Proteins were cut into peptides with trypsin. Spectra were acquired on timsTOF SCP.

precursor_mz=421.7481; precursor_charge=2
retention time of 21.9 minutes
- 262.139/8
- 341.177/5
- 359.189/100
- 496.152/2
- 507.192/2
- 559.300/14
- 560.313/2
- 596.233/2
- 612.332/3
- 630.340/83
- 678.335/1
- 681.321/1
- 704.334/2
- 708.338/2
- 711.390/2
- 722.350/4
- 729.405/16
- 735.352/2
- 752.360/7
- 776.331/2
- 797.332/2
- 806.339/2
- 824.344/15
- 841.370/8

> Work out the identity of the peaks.
262.139,y2 +DK
359.189,y3 +P
559.300,y5 +SI
630.340,y6 +A
729.405,y7 +V
341.177,y3-H2O
612.332,y6-H2O
711.390,y7-H2O

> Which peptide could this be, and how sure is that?
1. LVASIPDK [near certain]

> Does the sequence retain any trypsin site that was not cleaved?
The peptide contains none.

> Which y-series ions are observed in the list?
y2, y3, y5, y6 and y7.

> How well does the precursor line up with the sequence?
Theoretical m/z = 421.7527, thus error = -11.0 ppm.